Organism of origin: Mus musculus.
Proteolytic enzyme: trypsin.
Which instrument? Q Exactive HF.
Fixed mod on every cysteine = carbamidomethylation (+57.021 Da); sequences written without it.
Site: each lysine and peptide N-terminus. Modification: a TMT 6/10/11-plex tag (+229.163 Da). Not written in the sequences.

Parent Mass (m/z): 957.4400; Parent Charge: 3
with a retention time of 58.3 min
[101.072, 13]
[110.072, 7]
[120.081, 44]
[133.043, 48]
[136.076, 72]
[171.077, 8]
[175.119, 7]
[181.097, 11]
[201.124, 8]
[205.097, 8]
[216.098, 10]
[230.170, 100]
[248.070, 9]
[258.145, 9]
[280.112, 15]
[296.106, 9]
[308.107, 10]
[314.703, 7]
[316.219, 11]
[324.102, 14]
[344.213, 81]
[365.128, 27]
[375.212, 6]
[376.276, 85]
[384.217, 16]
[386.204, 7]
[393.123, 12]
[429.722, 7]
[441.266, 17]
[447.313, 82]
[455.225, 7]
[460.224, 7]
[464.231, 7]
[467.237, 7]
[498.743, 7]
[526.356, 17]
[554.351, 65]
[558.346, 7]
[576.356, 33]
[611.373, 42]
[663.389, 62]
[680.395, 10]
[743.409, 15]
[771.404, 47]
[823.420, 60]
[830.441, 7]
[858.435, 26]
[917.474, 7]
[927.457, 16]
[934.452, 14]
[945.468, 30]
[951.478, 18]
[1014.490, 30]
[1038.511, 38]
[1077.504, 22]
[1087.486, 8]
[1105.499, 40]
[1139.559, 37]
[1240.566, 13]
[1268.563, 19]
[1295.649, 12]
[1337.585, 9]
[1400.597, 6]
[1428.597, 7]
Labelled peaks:
| m/z | ion |
|---|---|
| 376.28 | y1+ +K |
| 447.31 | y2+ +A |
| 576.36 | y3+ +E |
| 663.39 | y4+ +S |
| 823.42 | y5+ +C |
| 951.48 | y6+ +Q |
| 1038.51 | y7+ +S |
| 1139.56 | y8+ +T |
| 1295.65 | y10+ +GV |
| 344.21 | b1+ +N |
| 441.27 | b2+ +P |
| 554.35 | b3+ +L |
| 611.37 | b4+ +G |
| 771.40 | b5+ +C |
| 858.44 | b6+ +S |
| 945.47 | b7+ +S |
| 1105.50 | b8+ +C |
| 1268.56 | b9+ +Y |
| 1428.60 | b10+ +C |
| 558.35 | y3-H2O+ |
| 934.45 | y6-NH3+ |
| 467.24 | y6-H2O++ |
| 927.46 | b7-H2O+ |
| 1087.49 | b8-H2O+ |
| 316.22 | a1+ |
| 526.36 | a3+ |
| 743.41 | a5+ |
| 830.44 | a6+ |
| 917.47 | a7+ |
| 1077.50 | a8+ |
| 1240.57 | a9+ |
| 1400.60 | a10+ |
| 201.12 | internal VT |
| 205.10 | internal FG |
| 216.10 | internal SQ |
| 248.07 | internal CS |
| 258.15 | internal GVT |
| 280.11 | internal CF-CO |
| 296.11 | internal CY-CO |
| 308.11 | internal CF |
| 324.10 | internal CY |
| 365.13 | internal CFG |
| 101.07 | immonium Q |
| 120.08 | immonium F |
| 133.04 | immonium C(cam) |
| 136.08 | immonium Y |
| 230.17 | whole tag |
Likeliest peptide: NPLGCSSCYCFGVTSQCSEAK
Confidence: very strong
Modifications: only the fixed ones; Monoisotopic mass: 2869.2909 Da; Error: +2.5 ppm; Share of listed intensity explained: 89%; Bond coverage: 19 of 20; Organism: Mus musculus; Order not shown by the fragments: G12-V13